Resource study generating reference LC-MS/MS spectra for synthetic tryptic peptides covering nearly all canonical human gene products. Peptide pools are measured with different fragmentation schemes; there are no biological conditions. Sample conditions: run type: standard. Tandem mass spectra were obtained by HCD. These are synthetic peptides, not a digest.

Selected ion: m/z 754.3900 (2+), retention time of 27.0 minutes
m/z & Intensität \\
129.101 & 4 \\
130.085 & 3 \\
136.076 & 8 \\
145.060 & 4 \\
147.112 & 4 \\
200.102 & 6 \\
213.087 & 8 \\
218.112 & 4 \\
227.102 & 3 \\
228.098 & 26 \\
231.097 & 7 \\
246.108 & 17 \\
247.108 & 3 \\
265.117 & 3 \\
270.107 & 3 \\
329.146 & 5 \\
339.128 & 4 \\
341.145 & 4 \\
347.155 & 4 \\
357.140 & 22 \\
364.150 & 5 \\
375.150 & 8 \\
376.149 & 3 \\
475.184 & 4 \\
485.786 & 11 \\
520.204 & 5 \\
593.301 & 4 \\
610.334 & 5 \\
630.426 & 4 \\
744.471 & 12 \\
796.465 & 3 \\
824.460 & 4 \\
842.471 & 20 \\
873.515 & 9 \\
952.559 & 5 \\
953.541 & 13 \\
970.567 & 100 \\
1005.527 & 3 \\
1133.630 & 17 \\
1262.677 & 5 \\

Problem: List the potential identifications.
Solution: SGTEYPENLRTLK
Estimated probability: 0.99
Other candidates: none close

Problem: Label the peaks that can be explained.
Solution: 129.101: y1-H2O | 130.085: y1-NH3 | 136.076: immonium Y | 145.060: b2 | 147.112: y1 | 213.087: int(TE-H2O) | 218.112: a3 | 227.102: int(PE) | 228.098: b3-H2O | 231.097: int(TE) | 246.108: b3 | 341.145: int(PEN) | 347.155: a4 | 357.140: b4-H2O | 375.150: b4 | 485.786: y8++ | 520.204: b5-H2O | 630.426: y5 | 744.471: y6 | 873.515: y7 | 952.559: y8-H2O | 953.541: y8-NH3 | 970.567: y8 | 1133.630: y9 | 1262.677: y10

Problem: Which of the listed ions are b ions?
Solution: b2, b3 and b4.

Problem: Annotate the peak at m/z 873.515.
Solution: m/z 873.515 is assigned as y7, that is, the last 7 residues (ENLRTLK), charge 1+.